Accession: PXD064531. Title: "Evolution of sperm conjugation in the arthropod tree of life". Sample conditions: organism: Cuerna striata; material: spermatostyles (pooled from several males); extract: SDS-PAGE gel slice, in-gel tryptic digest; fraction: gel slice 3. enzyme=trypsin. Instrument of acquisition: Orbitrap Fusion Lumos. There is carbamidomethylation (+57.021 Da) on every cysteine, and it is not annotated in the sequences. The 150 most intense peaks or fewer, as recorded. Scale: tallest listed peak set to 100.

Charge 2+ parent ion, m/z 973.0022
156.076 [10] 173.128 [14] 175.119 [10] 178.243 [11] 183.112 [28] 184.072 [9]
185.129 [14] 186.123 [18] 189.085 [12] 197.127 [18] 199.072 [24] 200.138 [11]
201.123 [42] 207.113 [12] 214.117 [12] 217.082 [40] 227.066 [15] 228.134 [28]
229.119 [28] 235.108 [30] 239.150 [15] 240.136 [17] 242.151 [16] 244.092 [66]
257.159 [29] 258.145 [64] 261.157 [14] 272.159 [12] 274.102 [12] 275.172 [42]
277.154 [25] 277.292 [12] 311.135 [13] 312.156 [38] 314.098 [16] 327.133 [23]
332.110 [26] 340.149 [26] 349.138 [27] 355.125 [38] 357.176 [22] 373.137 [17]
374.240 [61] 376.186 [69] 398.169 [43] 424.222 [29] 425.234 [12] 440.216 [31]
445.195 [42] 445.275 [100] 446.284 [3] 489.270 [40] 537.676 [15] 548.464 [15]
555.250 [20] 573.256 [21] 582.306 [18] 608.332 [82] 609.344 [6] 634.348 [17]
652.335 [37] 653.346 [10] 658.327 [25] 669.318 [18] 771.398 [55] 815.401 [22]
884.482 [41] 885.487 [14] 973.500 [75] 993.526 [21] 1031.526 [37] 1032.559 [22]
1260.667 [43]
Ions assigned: 275.172 is y2 +QK, 374.240 is y3 +V, 445.275 is y4 +A, 608.332 is y5 +Y, 771.398 is y6 +Y, 884.482 is y7 +L, 201.123 is b2 +LS, 445.195 is b4 +ED, 573.256 is b5 +Q, 257.159 is y2-H2O, 258.145 is y2-NH3, 183.112 is b2-H2O, 312.156 is b3-H2O, 555.250 is b5-H2O, 669.318 is b6-NH3, 173.128 is a2, 314.098 is SED-H2O internal, 332.110 is SED internal, 355.125 is EDQ-H2O internal, 357.176 is DQI internal, 373.137 is EDQ internal, 376.186 is DLF internal, 398.169 is YYA internal, 424.222 is FLY internal, 440.216 is LYY internal, 489.270 is IDLF internal, 885.487 is y7 isotope
Suggested sequence: LSEDQIDLFLYYAVQK
Confidence: 99%
Other candidates: none in contention
Molecular formula: C91H137N19O28
Monoisotopic mass: 1943.9880 Da
Error: +0.9 ppm
Share of listed intensity explained: 52%
Cleavages seen: 9 of 15
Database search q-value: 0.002
From protein: MICOS complex subunit MIC60 (g.36590, A0A1B6F2J6)
Position in protein: 349-364
Neutral mass: 1943.990 Da
Order not shown by the fragments: L1-S2, E3-D4, I6-F9, Q15-K16